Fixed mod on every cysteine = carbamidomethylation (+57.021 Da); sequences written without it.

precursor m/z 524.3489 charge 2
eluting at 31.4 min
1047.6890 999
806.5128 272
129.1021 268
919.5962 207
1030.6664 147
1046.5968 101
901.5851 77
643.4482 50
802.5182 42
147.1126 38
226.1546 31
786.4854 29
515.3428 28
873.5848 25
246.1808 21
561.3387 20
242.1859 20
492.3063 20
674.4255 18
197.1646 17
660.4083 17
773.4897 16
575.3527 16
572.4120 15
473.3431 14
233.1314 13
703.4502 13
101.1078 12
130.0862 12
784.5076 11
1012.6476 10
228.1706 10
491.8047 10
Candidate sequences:
- KLYAVKVVK 0.99
Formula: C51H90N12O11 | Calculated mass: 1046.6852 Da | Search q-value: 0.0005 | Source protein: Serine/threonine-protein kinase greatwall (MASTL, Q96GX5) | Residues: 57-65 | Taxon: Homo sapiens | Observed mass: 1046.683 Da
Annotated peaks: y1 +K = 147.1126, y2 +V = 246.1808, y4 +KV = 473.3431, y5 +V = 572.4120, y6 +A = 643.4482, y7 +Y = 806.5128, y8 +L = 919.5962, b2 +KL = 242.1859, b5 +YAV = 575.3527, b6 +K = 703.4502, b7 +V = 802.5182, b8 +V = 901.5851, y1-18 = 129.1021, y1-17 = 130.0862, y2-18 = 228.1706, b7-18 = 784.5076, a1 = 101.1078, a8 = 873.5848, parent-18(2+) = 515.3428, parent = 1047.6890

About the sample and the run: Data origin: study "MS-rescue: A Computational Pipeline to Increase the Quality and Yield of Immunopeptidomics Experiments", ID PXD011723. The sample analysed here came from Homo sapiens. Sample details: strain: Jurkat; material: cells; health: T-cell acute lymphoblastic leukemia; treatment: lysis with Triton X-100; dose: 0.113% (w/v); detergent concentration: high relative to critical micelle concentration; extract: HLA class I immunoprecipitation (W6/32); fraction: pooled odd fractions. The peptides were measured without protease digestion. Measurements were performed with Orbitrap Fusion Lumos as the instrument.